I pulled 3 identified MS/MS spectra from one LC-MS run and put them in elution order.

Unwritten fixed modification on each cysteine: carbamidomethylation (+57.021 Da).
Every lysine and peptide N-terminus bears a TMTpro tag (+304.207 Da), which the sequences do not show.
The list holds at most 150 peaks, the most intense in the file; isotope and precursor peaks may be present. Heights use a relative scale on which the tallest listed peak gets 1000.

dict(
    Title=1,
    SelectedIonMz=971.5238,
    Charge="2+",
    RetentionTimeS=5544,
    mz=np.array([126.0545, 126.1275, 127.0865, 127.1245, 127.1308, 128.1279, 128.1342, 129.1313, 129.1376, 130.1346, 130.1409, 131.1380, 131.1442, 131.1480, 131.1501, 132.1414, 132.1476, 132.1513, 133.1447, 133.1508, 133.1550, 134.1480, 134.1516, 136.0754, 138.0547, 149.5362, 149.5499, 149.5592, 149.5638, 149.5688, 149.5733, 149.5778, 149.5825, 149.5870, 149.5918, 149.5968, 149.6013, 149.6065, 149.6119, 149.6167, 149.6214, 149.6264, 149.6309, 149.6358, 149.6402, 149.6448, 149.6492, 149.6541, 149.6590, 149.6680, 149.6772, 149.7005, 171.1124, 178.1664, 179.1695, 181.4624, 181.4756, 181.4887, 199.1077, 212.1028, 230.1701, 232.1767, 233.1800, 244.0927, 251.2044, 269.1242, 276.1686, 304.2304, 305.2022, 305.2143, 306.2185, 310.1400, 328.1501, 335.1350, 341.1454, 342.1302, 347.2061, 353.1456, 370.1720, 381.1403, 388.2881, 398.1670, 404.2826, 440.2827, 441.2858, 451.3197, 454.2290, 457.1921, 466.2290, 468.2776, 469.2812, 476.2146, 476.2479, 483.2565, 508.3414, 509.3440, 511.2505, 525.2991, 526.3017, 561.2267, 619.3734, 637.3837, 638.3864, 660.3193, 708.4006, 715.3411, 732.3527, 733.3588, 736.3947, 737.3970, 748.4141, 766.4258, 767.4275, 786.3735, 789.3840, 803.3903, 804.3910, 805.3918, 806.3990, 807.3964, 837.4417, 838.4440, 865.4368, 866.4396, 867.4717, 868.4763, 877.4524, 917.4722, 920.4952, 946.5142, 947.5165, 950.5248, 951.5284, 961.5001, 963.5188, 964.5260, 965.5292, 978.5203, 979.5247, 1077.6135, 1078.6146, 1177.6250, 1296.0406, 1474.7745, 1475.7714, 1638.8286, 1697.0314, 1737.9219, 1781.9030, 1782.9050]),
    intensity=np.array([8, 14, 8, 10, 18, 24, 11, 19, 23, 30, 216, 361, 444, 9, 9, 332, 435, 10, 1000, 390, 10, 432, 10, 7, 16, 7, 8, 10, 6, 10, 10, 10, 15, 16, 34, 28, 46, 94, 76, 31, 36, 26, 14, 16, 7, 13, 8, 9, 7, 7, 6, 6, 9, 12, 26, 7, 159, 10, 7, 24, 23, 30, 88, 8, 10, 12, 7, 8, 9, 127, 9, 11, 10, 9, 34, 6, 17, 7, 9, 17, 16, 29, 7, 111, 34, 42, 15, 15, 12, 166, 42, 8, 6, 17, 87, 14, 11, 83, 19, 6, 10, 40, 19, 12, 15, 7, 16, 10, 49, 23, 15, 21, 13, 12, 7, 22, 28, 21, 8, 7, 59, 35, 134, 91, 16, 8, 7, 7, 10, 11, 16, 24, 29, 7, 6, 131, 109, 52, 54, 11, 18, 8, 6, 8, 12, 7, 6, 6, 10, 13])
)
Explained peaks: 451.32 y_1 | 508.34 y_2 | 637.38 y_3 | 766.43 y_4 | 867.47 y_5 | 964.53 y_6 | 1077.61 y_7 | 1474.77 y_11 | 468.28 b_1 | 525.30 b_2 | 736.39 b_4 | 865.44 b_5 | 978.52 b_6 | 619.37 y_3-H2O | 748.41 y_4-H2O | 946.51 y_6-H2O | 961.50 b_6-NH3 | 440.28 a_1 | 708.40 a_4 | 837.44 a_5 | 950.52 a_6 | 269.12 int GPN | 310.14 int PTE-H2O | 328.15 int PTE | 341.15 int PNE | 398.17 int GPNE | 454.23 int PNEL | 457.19 int PTEE | 136.08 imm. Y | 305.21 cleaved tag | 126.13 reporter | 127.12 reporter | 127.13 reporter | 128.13 reporter | 128.13 reporter | 129.13 reporter | 129.14 reporter | 130.13 reporter | 130.14 reporter | 131.14 reporter | 131.14 reporter | 131.15 reporter | 131.15 reporter | 132.14 reporter | 132.15 reporter | 132.15 reporter | 133.14 reporter | 133.15 reporter | 133.16 reporter | 134.15 reporter | 134.15 reporter | 306.22 cleaved tag M+1 | 441.29 a_1 M+1 | 469.28 b_1 M+1 | 509.34 y_2 M+1 | 526.30 b_2 M+1 | 638.39 y_3 M+1 | 737.40 b_4 M+1 | 767.43 y_4 M+1 | 838.44 a_5 M+1 | 866.44 b_5 M+1 | 868.48 y_5 M+1 | 951.53 a_6 M+1 | 965.53 y_6 M+1 | 979.52 b_6 M+1 | 1475.77 y_11 M+1
Peptide call: YGPNELPTEEGK
Reliability: very high

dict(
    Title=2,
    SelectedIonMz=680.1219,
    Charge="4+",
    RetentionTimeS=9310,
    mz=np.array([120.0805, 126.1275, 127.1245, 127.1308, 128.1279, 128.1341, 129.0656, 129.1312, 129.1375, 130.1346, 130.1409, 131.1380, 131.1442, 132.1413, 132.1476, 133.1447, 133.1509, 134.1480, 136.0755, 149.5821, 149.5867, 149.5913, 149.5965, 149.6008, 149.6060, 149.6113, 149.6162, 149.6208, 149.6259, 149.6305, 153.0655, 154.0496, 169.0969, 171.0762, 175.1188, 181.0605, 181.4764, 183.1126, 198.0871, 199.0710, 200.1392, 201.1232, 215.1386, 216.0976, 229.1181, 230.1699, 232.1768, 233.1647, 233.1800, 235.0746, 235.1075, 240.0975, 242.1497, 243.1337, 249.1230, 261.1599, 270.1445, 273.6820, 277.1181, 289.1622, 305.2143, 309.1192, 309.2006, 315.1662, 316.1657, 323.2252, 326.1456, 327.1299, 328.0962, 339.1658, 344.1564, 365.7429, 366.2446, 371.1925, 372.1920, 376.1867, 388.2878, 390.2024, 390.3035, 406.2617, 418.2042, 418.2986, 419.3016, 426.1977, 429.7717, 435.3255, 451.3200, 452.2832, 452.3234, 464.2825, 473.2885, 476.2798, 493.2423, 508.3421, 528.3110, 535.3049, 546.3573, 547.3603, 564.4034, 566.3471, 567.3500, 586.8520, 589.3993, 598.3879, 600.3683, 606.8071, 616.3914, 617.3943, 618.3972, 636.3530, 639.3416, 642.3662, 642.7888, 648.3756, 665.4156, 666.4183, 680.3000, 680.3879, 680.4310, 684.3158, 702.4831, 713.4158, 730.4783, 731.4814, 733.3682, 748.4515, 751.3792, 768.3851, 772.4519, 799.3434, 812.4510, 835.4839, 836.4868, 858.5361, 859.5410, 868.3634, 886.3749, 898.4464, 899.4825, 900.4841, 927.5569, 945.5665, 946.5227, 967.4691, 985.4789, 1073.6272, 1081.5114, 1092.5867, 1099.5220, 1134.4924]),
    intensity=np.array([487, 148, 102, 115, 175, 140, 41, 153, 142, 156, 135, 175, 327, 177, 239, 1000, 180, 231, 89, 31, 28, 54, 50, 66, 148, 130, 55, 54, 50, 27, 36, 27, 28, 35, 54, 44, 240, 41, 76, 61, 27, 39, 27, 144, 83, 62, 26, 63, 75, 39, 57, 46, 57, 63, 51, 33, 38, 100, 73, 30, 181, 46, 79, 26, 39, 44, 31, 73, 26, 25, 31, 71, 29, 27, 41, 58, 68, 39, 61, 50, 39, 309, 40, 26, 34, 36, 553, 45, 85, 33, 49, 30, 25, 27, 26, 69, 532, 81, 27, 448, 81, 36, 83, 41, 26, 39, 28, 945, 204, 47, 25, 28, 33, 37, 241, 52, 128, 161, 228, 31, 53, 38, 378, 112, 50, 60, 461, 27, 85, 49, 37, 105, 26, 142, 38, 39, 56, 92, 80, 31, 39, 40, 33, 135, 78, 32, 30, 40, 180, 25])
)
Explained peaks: 451.32 y_1 | 566.35 y_2 | 665.42 y_3 | 812.45 y_4 | 899.48 y_5 | 418.30 b_1 | 546.36 b_2 | 617.39 b_3 | 730.48 b_4 | 858.54 b_5 | 945.57 b_6 | 1073.63 b_7 | 748.45 y_4-CH4SO | 835.48 y_5-CH4SO | 1092.59 y_7-CH4SO | 600.37 b_3-NH3 | 927.56 b_6-H2O | 390.30 a_1 | 589.40 a_3 | 702.48 a_4 | 198.09 int QS-H2O | 201.12 int VE-CO | 215.14 int LE-CO | 216.10 int QS | 229.12 int VE | 233.16 int FL-CO | 235.07 int SM(ox) | 242.15 int LQ | 243.13 int LE | 249.12 int EF-CO | 261.16 int FL | 277.12 int EF | 315.17 int SQV | 326.15 int QSQ-H2O | 344.16 int QSQ | 371.19 int LEQ | 372.19 int EFL-H2O | 376.19 int VEF | 390.20 int EFL | 120.08 imm. F | 305.21 cleaved tag | 126.13 reporter | 127.12 reporter | 127.13 reporter | 128.13 reporter | 128.13 reporter | 129.13 reporter | 129.14 reporter | 130.13 reporter | 130.14 reporter | 131.14 reporter | 131.14 reporter | 132.14 reporter | 132.15 reporter | 133.14 reporter | 133.15 reporter | 134.15 reporter | 419.30 b_1 M+1 | 452.32 y_1 M+1 | 547.36 b_2 M+1 | 567.35 y_2 M+1 | 618.40 b_3 M+1 | 666.42 y_3 M+1 | 731.48 b_4 M+1 | 836.49 y_5-CH4SO M+1 | 859.54 b_5 M+1 | 900.48 y_5 M+1
Peptide call: LQALQSQVEFLEQSM(ox)VDK
Reliability: very high

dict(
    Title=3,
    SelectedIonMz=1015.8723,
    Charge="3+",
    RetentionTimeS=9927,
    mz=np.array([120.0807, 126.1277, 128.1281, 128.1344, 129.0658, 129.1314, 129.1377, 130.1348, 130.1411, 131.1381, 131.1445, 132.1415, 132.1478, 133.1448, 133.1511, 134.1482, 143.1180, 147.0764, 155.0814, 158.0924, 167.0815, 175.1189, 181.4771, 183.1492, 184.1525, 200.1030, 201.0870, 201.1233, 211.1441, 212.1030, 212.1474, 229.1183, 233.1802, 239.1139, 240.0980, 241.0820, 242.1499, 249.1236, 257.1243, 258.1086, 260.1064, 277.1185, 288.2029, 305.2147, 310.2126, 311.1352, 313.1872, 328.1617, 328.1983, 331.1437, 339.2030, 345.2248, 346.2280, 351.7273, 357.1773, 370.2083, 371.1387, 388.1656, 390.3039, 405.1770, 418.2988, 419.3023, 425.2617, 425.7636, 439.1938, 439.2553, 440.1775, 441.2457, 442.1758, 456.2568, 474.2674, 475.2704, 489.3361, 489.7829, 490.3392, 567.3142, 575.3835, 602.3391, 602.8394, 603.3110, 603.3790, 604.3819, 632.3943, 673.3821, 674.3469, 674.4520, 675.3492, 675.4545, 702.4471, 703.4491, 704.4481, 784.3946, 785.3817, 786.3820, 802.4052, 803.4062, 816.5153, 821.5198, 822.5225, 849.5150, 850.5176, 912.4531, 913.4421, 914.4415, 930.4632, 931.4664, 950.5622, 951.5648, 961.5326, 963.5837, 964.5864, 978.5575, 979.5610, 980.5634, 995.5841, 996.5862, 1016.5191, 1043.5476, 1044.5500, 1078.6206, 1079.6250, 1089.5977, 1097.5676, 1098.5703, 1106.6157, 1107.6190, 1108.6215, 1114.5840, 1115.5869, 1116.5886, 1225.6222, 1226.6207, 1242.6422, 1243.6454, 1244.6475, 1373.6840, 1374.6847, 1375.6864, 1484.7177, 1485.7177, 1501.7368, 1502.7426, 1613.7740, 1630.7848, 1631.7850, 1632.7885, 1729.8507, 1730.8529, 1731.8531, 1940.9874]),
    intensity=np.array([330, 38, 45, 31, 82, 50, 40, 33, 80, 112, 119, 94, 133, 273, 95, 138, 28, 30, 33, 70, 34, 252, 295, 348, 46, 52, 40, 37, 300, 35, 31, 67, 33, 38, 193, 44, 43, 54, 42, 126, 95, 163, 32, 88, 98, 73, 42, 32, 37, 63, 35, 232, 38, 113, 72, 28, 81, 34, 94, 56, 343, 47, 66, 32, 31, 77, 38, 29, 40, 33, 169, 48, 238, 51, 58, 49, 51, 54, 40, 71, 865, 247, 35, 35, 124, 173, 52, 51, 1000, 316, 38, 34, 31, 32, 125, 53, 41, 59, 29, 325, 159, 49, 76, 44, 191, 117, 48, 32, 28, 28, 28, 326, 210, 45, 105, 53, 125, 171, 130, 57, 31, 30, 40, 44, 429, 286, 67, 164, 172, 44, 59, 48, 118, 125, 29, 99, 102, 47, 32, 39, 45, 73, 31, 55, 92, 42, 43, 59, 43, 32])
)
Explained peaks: 175.12 y_1 | 288.20 y_2 | 345.22 y_3 | 474.27 y_4 | 603.31 y_5 | 674.35 y_6 | 802.41 y_7 | 930.46 y_8 | 1043.55 y_9 | 1114.58 y_10 | 1242.64 y_11 | 1373.68 y_12 | 1501.74 y_13 | 1630.78 y_14 | 1729.85 y_15 | 418.30 b_1 | 489.34 b_2 | 603.38 b_3 | 702.45 b_4 | 849.52 b_5 | 978.56 b_6 | 1106.62 b_7 | 158.09 y_1-NH3 | 328.20 y_3-NH3 | 456.26 y_4-H2O | 784.39 y_7-H2O | 785.38 y_7-NH3 | 912.45 y_8-H2O | 913.44 y_8-NH3 | 1097.57 y_10-NH3 | 1225.62 y_11-NH3 | 1484.72 y_13-NH3 | 961.53 b_6-NH3 | 1089.60 b_7-NH3 | 390.30 a_1 | 575.38 a_3 | 674.45 a_4 | 821.52 a_5 | 950.56 a_6 | 1078.62 a_7 | 183.15 int PI-CO | 200.10 int QA | 201.09 int AE | 201.12 int VE-CO | 211.14 int PI | 229.12 int VE | 240.10 int EQ-H2O | 242.15 int IQ | 249.12 int FE-CO | 257.12 int QQ | 258.11 int EQ | 260.11 int QM | 277.12 int FE | 310.21 int PIV | 313.19 int QAI | 328.16 int QQA | 331.14 int MQA | 339.20 int QPI | 357.18 int VEQ | 370.21 int IQQ | 388.17 int QMQ | 405.18 int FEQ | 439.26 int PIVE | 441.25 int QAIQ | 567.31 int PIVEQ | 120.08 imm. F | 305.21 cleaved tag | 126.13 reporter | 128.13 reporter | 128.13 reporter | 129.13 reporter | 129.14 reporter | 130.13 reporter | 130.14 reporter | 131.14 reporter | 131.14 reporter | 132.14 reporter | 132.15 reporter | 133.14 reporter | 133.15 reporter | 134.15 reporter | 184.15 int PI-CO M+1 | 212.15 int PI M+1 | 346.23 y_3 M+1 | 419.30 b_1 M+1 | 475.27 y_4 M+1 | 490.34 b_2 M+1 | 604.38 b_3 M+1 | 675.35 y_6 M+1 | 675.45 a_4 M+1 | 703.45 b_4 M+1 | 704.45 b_4 M+2 | 803.41 y_7 M+1 | 822.52 a_5 M+1 | 850.52 b_5 M+1 | 914.44 y_8-NH3 M+1 | 931.47 y_8 M+1 | 951.56 a_6 M+1 | 979.56 b_6 M+1 | 980.56 b_6 M+2 | 1044.55 y_9 M+1 | 1079.63 a_7 M+1 | 1098.57 y_10-NH3 M+1 | 1107.62 b_7 M+1 | 1108.62 b_7 M+2 | 1115.59 y_10 M+1 | 1116.59 y_10 M+2 | 1226.62 y_11-NH3 M+1 | 1243.65 y_11 M+1 | 1244.65 y_11 M+2 | 1374.68 y_12 M+1 | 1375.69 y_12 M+2 | 1485.72 y_13-NH3 M+1 | 1502.74 y_13 M+1 | 1631.79 y_14 M+1 | 1632.79 y_14 M+2 | 1730.85 y_15 M+1 | 1731.85 y_15 M+2
Peptide call: LANVFEQPIVEQMQAIQQAEEGLR
Reliability: very high

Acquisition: Species listed for the study: Homo sapiens and Mus musculus. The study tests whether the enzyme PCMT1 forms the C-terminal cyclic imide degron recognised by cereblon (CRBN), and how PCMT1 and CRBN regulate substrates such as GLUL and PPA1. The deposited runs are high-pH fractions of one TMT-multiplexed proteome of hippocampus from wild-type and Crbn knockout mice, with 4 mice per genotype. Cleaved with trypsin. MS2 spectra: HCD, acquired on Orbitrap Eclipse.